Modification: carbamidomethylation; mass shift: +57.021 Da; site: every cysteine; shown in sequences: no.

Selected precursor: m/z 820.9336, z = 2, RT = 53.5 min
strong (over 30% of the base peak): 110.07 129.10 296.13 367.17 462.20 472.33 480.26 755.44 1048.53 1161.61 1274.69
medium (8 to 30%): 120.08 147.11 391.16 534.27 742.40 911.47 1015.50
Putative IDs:
1. TGHALLHTLYGQAMK (confident, 99%)
Modified residues: none | Precursor mass error: +1.3 ppm | Intensity explained: 66% | Bonds covered: 7 of 14 | Protein: Succinate dehydrogenase [ubiquinone] flavoprotein subunit, mitochondrial (LOC101256641, A0A3Q7F7G5) | Neutral mass: 1639.853 Da
Matched peaks: 110.07 H immonium, 129.10 y1-H2O+, 147.11 y1+, 296.13 b3+, 367.17 b4+, 480.26 b5+, 534.27 y5+, 911.47 y8+, 1048.53 y9+, 1161.61 y10+, 1274.69 y11+

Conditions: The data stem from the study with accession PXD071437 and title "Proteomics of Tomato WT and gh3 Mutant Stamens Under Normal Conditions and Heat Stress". Biological source: Solanum lycopersicum. Experimental condition: strain: Micro-Tom; material: stamens from 10 mm floral buds. Proteins were proteolysed with trypsin. Measured on Q Exactive.